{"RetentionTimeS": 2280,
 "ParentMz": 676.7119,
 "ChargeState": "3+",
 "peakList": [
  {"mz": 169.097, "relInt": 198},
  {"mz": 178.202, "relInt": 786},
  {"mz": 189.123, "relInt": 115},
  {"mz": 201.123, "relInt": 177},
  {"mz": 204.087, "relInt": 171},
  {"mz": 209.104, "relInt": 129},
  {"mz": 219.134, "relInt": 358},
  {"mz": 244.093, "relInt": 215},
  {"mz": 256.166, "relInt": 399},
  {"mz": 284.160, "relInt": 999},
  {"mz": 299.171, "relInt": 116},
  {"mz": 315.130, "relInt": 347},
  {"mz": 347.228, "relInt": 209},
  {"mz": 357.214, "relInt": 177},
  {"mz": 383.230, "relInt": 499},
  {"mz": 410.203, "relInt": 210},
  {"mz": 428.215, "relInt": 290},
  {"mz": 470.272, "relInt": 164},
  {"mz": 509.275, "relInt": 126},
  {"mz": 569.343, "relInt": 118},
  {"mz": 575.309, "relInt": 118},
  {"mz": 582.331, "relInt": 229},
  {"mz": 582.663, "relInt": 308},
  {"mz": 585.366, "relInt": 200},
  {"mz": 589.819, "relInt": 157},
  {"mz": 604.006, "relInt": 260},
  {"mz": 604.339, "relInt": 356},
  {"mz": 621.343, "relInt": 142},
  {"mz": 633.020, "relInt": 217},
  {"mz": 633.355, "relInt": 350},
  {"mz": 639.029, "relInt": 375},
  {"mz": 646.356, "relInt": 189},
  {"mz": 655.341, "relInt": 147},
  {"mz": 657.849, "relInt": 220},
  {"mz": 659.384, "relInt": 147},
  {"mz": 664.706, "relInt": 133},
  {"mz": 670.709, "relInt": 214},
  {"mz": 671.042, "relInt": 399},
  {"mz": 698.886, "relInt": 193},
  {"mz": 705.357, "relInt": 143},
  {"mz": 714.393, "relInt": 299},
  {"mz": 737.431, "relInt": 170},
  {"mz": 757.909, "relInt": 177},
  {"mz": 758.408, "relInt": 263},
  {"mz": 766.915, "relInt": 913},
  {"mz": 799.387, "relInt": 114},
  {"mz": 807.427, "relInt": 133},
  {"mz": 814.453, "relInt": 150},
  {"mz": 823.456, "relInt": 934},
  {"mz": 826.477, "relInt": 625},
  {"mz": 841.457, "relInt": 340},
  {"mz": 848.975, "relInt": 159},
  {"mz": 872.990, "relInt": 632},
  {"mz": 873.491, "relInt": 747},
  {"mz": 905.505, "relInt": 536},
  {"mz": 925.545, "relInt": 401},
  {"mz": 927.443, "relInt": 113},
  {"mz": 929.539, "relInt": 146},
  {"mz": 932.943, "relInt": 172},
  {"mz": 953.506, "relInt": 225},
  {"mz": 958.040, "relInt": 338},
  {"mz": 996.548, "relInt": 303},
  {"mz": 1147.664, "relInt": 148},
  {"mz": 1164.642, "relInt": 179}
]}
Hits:
  (+42.01)-AGLVIHSQKVNKNSYKSL (prob. 0.99)
Error: -1.2 ppm | Intensity explained: 53% | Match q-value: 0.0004 | From protein: EF1Bgamma class glutathione S-transferase (EF1Bgamma1, A9SXF9) | Location: 2-19 | Organism: Physcomitrium patens | Precursor neutral mass: 2027.114 Da
Marked peaks: {"y2-18": 201.12, "y2": 219.13, "a3": 256.17, "b3": 284.16, "y3": 347.23, "b4": 383.23, "internal QKVN": 470.27, "y10-17(2+)": 582.33, "y17(3+)": 639.03, "y11-17(2+)": 646.36, "b12(2+)": 659.38, "p-18(3+)": 670.71, "p-17(3+)": 671.04, "y13-18(2+)": 757.91, "y13-17(2+)": 758.41, "y13(2+)": 766.92, "y14-18(2+)": 814.45, "y14(2+)": 823.46, "b15(2+)": 841.46, "y15(2+)": 872.99, "y15(2+) isotope": 873.49, "b16(2+)": 905.51, "y16(2+)": 929.54, "y8": 953.51, "y17(2+)": 958.04}
Likely interfering peptide: ENALVGAAKAAPAVA (2+), giving y2 189.12, b2 244.09, b3 315.13, y4 357.21, b4 428.22, b7 655.34, y10 826.48, y11 925.55, b11 996.55, b13 1164.64

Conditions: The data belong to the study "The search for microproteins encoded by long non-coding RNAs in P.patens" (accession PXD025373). The sample under study is from Physcomitrium patens. Endogenous peptide extraction as described previously; LC-MS/MS on a Q Exactive HF. Conditions of this sample: material: gametophore; extract: endogenous peptides. Sample preparation did not include digestion with a protease. Data were collected with HCD fragmentation on Q Exactive HF.